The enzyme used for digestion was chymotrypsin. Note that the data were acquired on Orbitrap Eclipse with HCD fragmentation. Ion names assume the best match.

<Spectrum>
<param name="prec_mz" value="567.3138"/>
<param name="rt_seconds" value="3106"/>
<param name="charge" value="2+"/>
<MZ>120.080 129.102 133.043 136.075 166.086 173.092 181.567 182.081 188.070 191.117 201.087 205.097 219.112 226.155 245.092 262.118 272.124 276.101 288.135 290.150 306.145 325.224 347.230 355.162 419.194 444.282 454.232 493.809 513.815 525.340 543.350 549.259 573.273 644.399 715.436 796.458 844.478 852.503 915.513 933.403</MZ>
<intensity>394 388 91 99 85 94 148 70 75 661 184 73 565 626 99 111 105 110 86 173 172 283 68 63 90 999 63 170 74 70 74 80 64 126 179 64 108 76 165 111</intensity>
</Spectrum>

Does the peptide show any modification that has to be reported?
No modification to report.

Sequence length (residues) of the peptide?
A total of 11 residues.

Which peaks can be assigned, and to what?
120.080 → Imm-F
173.092 → int(AT)
191.117 → a2
201.087 → int(AE)
219.112 → b2
226.155 → int(PK)
272.124 → int(AEA)
290.150 → b3
325.224 → int(VPK)
347.230 → y3
419.194 → b4
444.282 → y4
525.340 → y5-H2O
543.350 → y5
573.273 → b6-H2O
644.399 → y6
715.436 → y7
844.478 → y8
915.513 → y9

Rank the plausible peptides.
AFAEATVPKVT
Posterior probability: 0.99
Also possible: none found

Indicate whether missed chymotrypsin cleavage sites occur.
1, namely after F2.